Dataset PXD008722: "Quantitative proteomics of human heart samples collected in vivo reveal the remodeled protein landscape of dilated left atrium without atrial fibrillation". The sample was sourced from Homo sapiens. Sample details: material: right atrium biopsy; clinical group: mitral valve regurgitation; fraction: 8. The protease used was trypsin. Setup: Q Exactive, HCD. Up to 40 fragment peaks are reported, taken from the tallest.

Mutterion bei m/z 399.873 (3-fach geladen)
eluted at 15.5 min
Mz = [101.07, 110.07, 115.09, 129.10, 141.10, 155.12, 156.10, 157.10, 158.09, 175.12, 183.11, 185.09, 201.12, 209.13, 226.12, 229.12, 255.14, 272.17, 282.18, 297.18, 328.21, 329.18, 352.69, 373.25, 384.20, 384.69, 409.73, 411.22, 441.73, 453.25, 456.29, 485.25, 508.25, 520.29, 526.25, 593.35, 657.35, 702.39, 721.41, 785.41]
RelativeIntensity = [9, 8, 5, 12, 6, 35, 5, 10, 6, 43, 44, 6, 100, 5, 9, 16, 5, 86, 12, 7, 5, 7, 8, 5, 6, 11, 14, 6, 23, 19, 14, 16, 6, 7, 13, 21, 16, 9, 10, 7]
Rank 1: DLSPQHM(+15.99)VVR
Est. probability: 0.99
Mods: oxidation on M7; Chemical formula: C50H84N16O16S; Cleavages seen: 7 of 9; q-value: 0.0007
Interpreted peaks:
| m/z | ion |
|---|---|
| 201.12 | a2 |
| 175.12 | y1 |
| 441.73 | y7^2 |
| 593.35 | y5-CH4SO |
| 453.25 | y8-CH4SO^2 |
| 229.12 | b2 |
| 485.25 | y8^2 |
| 657.35 | y5 |
| 409.73 | y7-CH4SO^2 |
| 456.29 | y4-CH4SO |
| 384.69 | y6-NH3^2 |
| 721.41 | y6-CH4SO |
| 157.10 | int SP-CO |
| 101.07 | imm(Q) |
| 226.12 | int PQ |
| 110.07 | imm(H) |
| 520.29 | y4 |
| 329.18 | y5^2 |
| 297.18 | y5-CH4SO^2 |
| 785.41 | y6 |
| 185.09 | int SP |
| 158.09 | y1-NH3 |
| 373.25 | y3 |